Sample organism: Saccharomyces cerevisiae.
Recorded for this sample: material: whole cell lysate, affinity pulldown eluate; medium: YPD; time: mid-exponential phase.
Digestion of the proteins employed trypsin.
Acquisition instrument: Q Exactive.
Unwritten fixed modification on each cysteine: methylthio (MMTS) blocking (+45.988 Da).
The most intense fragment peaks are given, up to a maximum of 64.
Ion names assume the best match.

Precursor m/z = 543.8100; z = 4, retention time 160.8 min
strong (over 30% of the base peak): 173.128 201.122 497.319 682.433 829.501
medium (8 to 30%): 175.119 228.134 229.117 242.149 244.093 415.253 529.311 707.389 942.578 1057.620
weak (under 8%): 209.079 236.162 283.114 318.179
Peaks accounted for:
y1 +R 175.119
y4 +PPK 497.319
y6 +GK 682.433
y7 +F 829.501
y7^2+ 415.253
y8 +I 942.578
y9 +D 1057.620
y9^2+ 529.311
y12^2+ +ENL 707.389
b2 +TV 201.122
a2 173.128
internal NL 228.134
internal VE 229.117
internal LQ 242.149
internal EN 244.093
internal AFV 318.179
Candidate peptides:
#1 TVLQAFVENLDIFGKPPKR: probable, 90%
PTMs: none
Explained intensity: 95%
Backbone bonds with an ion: 8 of 18
Protein match: Sulfite reductase [NADPH] flavoprotein component (MET10, P39692)
Position in protein: 731-749
Taxon: Saccharomyces cerevisiae
Measured neutral mass: 2171.211 Da